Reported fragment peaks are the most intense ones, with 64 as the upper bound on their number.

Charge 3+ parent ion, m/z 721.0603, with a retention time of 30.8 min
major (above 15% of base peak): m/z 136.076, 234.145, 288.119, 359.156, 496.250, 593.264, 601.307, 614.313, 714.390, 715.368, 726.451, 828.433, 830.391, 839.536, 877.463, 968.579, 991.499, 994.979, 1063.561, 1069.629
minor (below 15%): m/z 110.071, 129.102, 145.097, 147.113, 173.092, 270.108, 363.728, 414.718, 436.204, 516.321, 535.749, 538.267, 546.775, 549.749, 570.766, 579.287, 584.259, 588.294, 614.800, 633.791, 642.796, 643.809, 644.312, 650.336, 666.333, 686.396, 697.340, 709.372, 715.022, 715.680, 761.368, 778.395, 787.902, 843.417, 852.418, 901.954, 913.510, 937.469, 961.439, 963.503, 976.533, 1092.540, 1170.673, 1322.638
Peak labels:
| m/z | ion |
|---|---|
| 147.113 | y1 |
| 516.321 | y5 |
| 726.451 | y7 |
| 363.728 | y7++ |
| 839.536 | y8 |
| 968.579 | y9 |
| 1069.629 | y10 |
| 1170.673 | y11 |
| 601.307 | b5 |
| 714.390 | b6 |
| 828.433 | b7 |
| 414.718 | b7++ |
| 991.499 | b8 |
| 496.250 | b8++ |
| 1092.540 | b9 |
| 546.775 | b9++ |
| 1322.638 | b11 |
| 129.102 | y1-H2O |
| 538.267 | b9-NH3++ |
| 588.294 | b10-H2O++ |
| 686.396 | a6 |
| 963.503 | a8 |
| 136.076 | immonium Y |
Top hit: RQTNTINYTTELPLAQGIK
P(correct): 99%
PTMs: none | Elemental formula: C94H157N27O31 | Calculated mass: 2160.1539 Da | Matched intensity: 48% | Backbone bonds with an ion: 10 of 18 | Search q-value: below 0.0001 | Source protein: aldehyde dehydrogenase (NAD(+)) (Celly_1128, F0RFK8) | Position in protein: 496-514 | Observed mass: 2160.159 Da
Probable co-eluting peptide: ATDAVEKDMHSVVQTISDSK (3+, m/z 721.02): b2 173.092, y2 234.145, b3 288.119, b4 359.156, y4 436.204, y6 650.336, b7 715.368, y7 778.395, b8 830.391, y8 877.463, y9 976.533, y10 1063.561

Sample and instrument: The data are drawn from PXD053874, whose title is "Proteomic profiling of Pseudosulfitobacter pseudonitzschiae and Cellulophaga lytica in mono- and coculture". Organisms in this study: Cellulophaga lytica and Pseudosulfitobacter pseudonitzschiae. Digestion enzyme: trypsin. Fragmentation: HCD; instrument: Orbitrap Exploris 480.